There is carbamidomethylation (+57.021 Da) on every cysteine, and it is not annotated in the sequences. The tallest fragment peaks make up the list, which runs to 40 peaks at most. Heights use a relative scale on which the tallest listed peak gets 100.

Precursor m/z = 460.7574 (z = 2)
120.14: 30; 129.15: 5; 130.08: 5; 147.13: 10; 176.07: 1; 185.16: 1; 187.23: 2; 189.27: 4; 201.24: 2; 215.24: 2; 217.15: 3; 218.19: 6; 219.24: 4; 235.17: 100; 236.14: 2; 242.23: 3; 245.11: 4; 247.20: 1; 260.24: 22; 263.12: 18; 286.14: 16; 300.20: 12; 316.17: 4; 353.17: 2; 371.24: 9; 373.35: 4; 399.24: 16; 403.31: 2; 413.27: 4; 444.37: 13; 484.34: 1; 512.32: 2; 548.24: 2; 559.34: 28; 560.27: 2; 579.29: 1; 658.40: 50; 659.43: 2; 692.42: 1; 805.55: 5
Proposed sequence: N(+0.98)FVDAIIK, probability 0.99
Calculated mass: 919.5015 Da
Matched intensity: 75%
Bond coverage: 7 of 7
Precursor neutral mass: 919.500 Da
Labelled peaks: {"imm F": 120.14, "y1-H2O": 129.15, "y1-NH3": 130.08, "y1": 147.13, "a2": 235.17, "y2-H2O": 242.23, "b2-H2O": 245.11, "y2": 260.24, "b2": 263.12, "y3": 373.35, "y4": 444.37, "b5": 548.24, "y5": 559.34, "y5 M+1": 560.27, "y6": 658.40, "y6 M+1": 659.43, "y7": 805.55}

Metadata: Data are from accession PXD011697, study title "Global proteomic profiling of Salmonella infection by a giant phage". Sample conditions: organism: Salmonella enterica serovar Typhimurium; material: cells; medium: M9CA medium with glucose. The digest was prepared with trypsin. Data were collected on Orbitrap Fusion Lumos. Fragment tolerance: 0.5 m/z.